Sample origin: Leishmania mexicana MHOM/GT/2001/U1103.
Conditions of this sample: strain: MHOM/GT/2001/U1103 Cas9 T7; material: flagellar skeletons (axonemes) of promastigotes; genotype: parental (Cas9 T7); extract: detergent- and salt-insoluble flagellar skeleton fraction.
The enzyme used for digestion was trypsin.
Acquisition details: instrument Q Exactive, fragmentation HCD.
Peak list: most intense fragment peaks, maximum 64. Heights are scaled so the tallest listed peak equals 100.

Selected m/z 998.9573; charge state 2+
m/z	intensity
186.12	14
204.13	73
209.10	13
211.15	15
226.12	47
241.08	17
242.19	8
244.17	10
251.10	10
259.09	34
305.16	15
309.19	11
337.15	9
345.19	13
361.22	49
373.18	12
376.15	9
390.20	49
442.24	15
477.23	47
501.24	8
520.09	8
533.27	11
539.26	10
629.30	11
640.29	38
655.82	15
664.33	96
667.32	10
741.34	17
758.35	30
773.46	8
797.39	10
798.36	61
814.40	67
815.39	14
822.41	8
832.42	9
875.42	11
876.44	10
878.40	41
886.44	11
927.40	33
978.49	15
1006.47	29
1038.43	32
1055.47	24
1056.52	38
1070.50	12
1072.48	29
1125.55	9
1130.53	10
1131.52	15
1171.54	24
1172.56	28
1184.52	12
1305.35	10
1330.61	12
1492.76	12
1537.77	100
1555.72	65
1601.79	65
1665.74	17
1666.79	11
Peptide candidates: {"C(+39.99)GLKPGAFQQEGTYSGEGK": "medium"}
Observed mass: 1995.900 Da
Explained peaks: 204.13 = y2, 814.40 = b8, 1555.72 = y15, 798.36 = y8, 390.20 = y4, 226.12 = internal-PGA, 477.23 = y5, 640.29 = y6, 927.40 = y9, 1038.43 = y10-17, 1055.47 = y10, 741.34 = y7, 186.12 = y2-18, 373.18 = internal-PGAF, 1330.61 = y12, 1070.50 = b10, 1666.79 = y16-17, 629.30 = internal-PGAFQQ, 667.32 = b7, 539.26 = b5